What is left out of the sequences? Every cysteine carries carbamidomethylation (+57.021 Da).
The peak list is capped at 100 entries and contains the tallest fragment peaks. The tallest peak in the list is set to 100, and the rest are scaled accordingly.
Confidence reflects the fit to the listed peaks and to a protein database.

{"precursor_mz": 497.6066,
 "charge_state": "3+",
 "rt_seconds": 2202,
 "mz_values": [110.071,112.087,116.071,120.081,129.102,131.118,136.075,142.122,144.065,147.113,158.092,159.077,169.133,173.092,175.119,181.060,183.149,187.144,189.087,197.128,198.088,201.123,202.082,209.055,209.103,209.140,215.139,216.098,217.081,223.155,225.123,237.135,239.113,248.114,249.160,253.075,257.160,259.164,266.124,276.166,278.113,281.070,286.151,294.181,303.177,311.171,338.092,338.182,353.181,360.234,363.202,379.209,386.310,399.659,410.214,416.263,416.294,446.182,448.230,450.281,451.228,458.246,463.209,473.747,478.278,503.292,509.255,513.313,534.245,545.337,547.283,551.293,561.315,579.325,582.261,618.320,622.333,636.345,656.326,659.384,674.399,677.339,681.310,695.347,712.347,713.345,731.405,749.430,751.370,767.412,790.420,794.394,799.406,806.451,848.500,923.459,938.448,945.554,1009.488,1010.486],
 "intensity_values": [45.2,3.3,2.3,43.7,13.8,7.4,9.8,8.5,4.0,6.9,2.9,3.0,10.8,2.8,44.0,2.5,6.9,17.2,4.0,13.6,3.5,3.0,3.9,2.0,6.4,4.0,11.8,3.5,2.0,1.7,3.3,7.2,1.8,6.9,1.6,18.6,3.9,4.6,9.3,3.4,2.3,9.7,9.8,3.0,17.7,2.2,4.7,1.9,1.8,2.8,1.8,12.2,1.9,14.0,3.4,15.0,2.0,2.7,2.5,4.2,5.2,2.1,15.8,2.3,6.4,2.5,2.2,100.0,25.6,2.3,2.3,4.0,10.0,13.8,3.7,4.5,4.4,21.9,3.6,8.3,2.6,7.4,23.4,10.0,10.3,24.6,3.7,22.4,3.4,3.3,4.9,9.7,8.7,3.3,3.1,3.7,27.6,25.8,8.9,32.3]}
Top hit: IQHVTLNGDPIQR
Reliability: 0.99
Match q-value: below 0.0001
Source protein: cysteine desulfurase (G4LZ70)
Stretches of unproven order: I1-H3, G8-D9
Marked peaks:
  513.313 y4
  110.071 H immonium
  175.119 y1
  303.177 y2
  416.263 y3
  579.325 b5
  379.209 b3
  561.315 b5-H2O
  286.151 y2-NH3
  799.406 y7
  478.278 b4
  450.281 a4
  257.160 y4++
  112.087 R-NH3 immonium
  806.451 b7
  225.123 b2-NH3
  158.092 y1-NH3
  674.399 b6-H2O
  338.182 internal-HVT
Another precursor seems to contribute: ITGAHAGSIFACQR, 3+, precursor 496.92. Ions: b2 215.139, y3 463.209, y4 534.245, b6 551.293, y5 681.310, b8 695.347, y6 794.394, y8 938.448, y9 1009.488

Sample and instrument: Biological source: Schistosoma mansoni. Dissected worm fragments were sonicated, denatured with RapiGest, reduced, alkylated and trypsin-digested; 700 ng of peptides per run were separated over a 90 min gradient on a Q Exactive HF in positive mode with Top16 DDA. Sample details: material: esophageal fragment of adult worm; time: adult, 45 days after mouse infection. The peptides result from digestion with trypsin. Mass spectrometer: Q Exactive HF.